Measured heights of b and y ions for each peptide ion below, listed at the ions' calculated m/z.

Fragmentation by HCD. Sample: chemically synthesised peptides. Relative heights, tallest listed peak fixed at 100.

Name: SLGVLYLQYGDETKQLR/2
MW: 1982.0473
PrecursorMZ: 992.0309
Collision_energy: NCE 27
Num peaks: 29
175.119 12 y1
201.123 8 b2
258.145 31 b3
288.203 8 y2
357.213 42 b4
416.262 12 y3
470.297 27 b5
544.357 8 y4
633.361 23 b6
645.404 15 y5
675.854 12 y11^2+
746.445 12 b7
757.386 42 y12^2+
774.447 27 y6
813.928 65 y13^2+
863.462 15 y14^2+
874.503 12 b8
889.474 8 y7
891.973 46 y15^2+
946.495 77 y8
948.515 4 y16^2+
1037.567 12 b9
1109.559 100 y9
1237.617 96 y10
1350.701 92 y11
1513.765 81 y12
1626.849 42 y13
1782.938 4 y15
1808.943 8 b16

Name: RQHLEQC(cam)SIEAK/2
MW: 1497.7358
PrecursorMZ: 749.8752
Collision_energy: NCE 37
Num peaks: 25
147.113 69 y1
218.150 100 y2
285.167 20 b2
347.193 33 y3
396.709 85 b6^2+
422.226 39 b3
460.277 9 y4
476.725 54 b7^2+
520.241 62 b8^2+
535.310 42 b4
547.309 9 y5
576.783 8 b9^2+
641.304 20 b10^2+
664.353 78 b5
707.339 8 y6
792.411 47 b6
835.398 7 y7
952.442 12 b7
964.440 5 y8
1039.474 46 b8
1077.525 4 y9
1152.558 19 b9
1214.583 3 y10
1281.600 57 b10
1352.638 12 b11

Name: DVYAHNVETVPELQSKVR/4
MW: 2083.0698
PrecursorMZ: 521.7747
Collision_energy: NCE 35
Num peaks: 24
175.119 8 y1
215.103 17 b2
274.187 3 y2
309.190 1 y5^2+
319.522 9 y8^3+
365.732 9 y6^2+
402.282 3 y3
430.253 4 y7^2+
478.780 100 y8^2+
489.314 14 y4
528.314 4 y9^2+
545.965 6 y14^3+
569.644 3 y15^3+
586.262 3 b5
617.373 15 y5
623.999 5 y16^3+
643.359 1 y11^2+
700.305 3 b6
730.457 15 y6
749.915 1 y13^2+
799.373 4 b7
859.500 8 y7
928.416 1 b8
956.552 24 y8

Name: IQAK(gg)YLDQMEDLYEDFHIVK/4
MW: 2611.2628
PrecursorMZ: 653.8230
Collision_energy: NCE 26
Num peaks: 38
147.113 22 y1
242.150 100 b2
246.181 24 y2
313.187 12 b3
322.200 11 y5^2+
359.265 16 y3
416.240 11 b6^2+
444.235 11 y7^2+
473.753 21 b7^2+
496.324 13 y4
513.578 6 y12^3+
525.766 38 y8^2+
537.783 20 b8^2+
555.325 14 b4
582.308 23 y9^2+
603.303 8 b9^2+
639.822 35 y10^2+
643.393 18 y5
704.343 55 y11^2+
718.388 30 b5
725.338 13 b11^2+
758.420 37 y6
767.368 11 y17^3+
769.863 69 y12^2+
791.047 98 y18^3+
822.726 15 b19^3+
831.472 16 b6
833.893 26 y13^2+
887.462 83 y7
891.406 53 y14^2+
946.499 16 b7
947.948 19 y15^2+
1029.480 36 y16^2+
1050.526 74 y8
1074.558 13 b8
1163.609 15 y9
1278.636 22 y10
1407.679 13 y11

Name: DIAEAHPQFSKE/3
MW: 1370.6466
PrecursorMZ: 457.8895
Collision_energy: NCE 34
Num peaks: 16
148.060 55 y1
229.118 70 b2
276.155 48 y2
300.155 7 b3
363.187 25 y3
368.187 18 y6^2+
429.198 1 b4
436.717 29 y7^2+
472.235 28 y8^2+
510.256 20 y4
536.757 17 y9^2+
572.275 100 y10^2+
638.314 5 y5
735.367 89 y6
872.426 6 y7
943.463 7 y8

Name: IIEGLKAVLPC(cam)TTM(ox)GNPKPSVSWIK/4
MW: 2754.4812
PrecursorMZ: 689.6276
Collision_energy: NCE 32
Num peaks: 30
147.113 25 y1
227.175 47 b2
260.197 16 y2
408.734 7 y7^2+
413.239 13 b4
446.276 6 y3
469.308 9 b9^2+
521.308 4 y9^2+
526.324 10 b5
533.308 12 y4
606.840 7 y11^2+
606.967 59 y16^3+
654.419 5 b6
680.358 6 y12^2+
719.409 6 y6
725.456 24 b7
730.882 9 y13^2+
744.062 6 y20^3+
781.406 34 y14^2+
816.461 63 y7
824.524 69 b8
843.778 20 y23^3+
861.421 27 y15^2+
881.473 6 y24^3+
909.948 100 y16^2+
937.608 28 b9
966.490 16 y17^2+
1041.609 25 y9
1051.542 8 y19^2+
1212.674 6 y11

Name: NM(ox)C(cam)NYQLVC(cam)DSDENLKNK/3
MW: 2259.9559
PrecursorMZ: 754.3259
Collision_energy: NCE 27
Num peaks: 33
147.113 9 y1
261.156 28 y2
262.086 49 b2
308.692 3 y5^2+
373.214 5 y6^2+
389.251 12 y3
422.116 7 b3
430.727 2 y7^2+
474.243 18 y8^2+
502.335 6 y4
531.757 3 y9^2+
536.159 14 b4
611.772 66 y10^2+
616.378 9 y5
661.306 41 y11^2+
699.223 20 b5
717.848 34 y12^2+
745.420 13 y6
781.878 28 y13^2+
827.281 39 b6
860.447 10 y7
863.409 33 y14^2+
920.431 45 y15^2+
940.365 25 b7
947.479 25 y8
1000.446 100 y16^2+
1039.434 9 b8
1062.506 33 y9
1073.964 4 y17^2+
1222.537 81 y10
1321.605 25 y11
1434.689 13 y12
1562.748 3 y13

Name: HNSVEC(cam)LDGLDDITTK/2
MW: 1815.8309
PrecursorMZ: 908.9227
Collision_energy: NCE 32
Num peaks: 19
147.113 17 y1
248.160 41 y2
252.109 100 b2
339.141 20 b3
349.208 57 y3
438.210 14 b4
462.292 26 y4
567.252 28 b5
577.319 25 y5
727.283 15 b6
840.367 18 b7
862.452 45 y8
955.394 36 b8
977.479 36 y9
1355.553 32 b12
1379.636 26 y12
1468.637 18 b13
1478.704 16 y13
1565.736 36 y14

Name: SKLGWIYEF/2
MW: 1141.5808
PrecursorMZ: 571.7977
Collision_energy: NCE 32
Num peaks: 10
166.086 100 y1
216.134 21 b2
295.129 8 y2
329.218 14 b3
386.240 5 b4
458.192 6 y3
572.319 30 b5
685.403 44 b6
848.466 24 b7
977.509 17 b8

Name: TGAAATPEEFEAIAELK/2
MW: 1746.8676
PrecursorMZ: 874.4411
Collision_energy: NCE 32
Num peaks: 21
147.113 6 y1
159.076 25 b2
230.114 74 b3
260.197 15 y2
301.151 38 b4
372.188 26 b5
389.239 6 y3
460.277 25 y4
473.235 14 b6
573.361 13 y5
638.327 21 y11^2+
644.398 15 y6
688.851 7 y12^2+
773.440 8 y7
920.509 10 y8
1049.551 9 y9
1178.594 7 y10
1275.647 100 y11
1376.694 24 y12
1447.731 13 y13
1518.769 2 y14

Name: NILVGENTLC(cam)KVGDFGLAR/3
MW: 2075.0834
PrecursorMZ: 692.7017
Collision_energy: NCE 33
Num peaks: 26
175.119 16 y1
228.134 84 b2
246.156 6 y2
341.218 52 b3
416.262 9 y4
440.287 2 b4
481.775 3 y9^2+
561.790 4 y10^2+
563.330 58 y5
618.332 6 y11^2+
626.351 7 b6
668.856 3 y12^2+
678.357 8 y6
725.877 21 y13^2+
735.378 69 y7
790.398 10 y14^2+
818.909 100 y15^2+
834.447 40 y8
859.433 8 b16^2+
868.443 84 y16^2+
915.975 3 b17^2+
924.985 96 y17^2+
962.542 27 y9
1122.572 45 y10
1235.656 17 y11
1336.704 7 y12

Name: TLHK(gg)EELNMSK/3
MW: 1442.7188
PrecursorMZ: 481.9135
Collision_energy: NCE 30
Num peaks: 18
147.113 63 y1
215.139 35 b2
234.145 67 y2
352.198 31 b3
362.193 16 b5^2+
365.185 49 y3
426.714 12 b6^2+
479.228 83 y4
483.256 7 b7^2+
540.278 9 b8^2+
546.771 19 y8^2+
592.312 55 y5
615.301 100 y9^2+
671.843 20 y10^2+
721.355 46 y6
723.378 11 b5
850.398 34 y7
852.421 9 b6

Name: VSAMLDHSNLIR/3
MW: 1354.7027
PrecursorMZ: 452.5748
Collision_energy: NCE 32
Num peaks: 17
175.119 49 y1
187.108 32 b2
258.145 2 b3
288.203 12 y2
370.214 65 y6^2+
401.287 9 y3
427.728 41 y7^2+
484.270 55 y8^2+
515.330 25 y4
549.790 61 y9^2+
585.308 45 y10^2+
602.362 95 y5
628.824 70 y11^2+
739.421 97 y6
854.448 100 y7
967.532 48 y8
1098.572 11 y9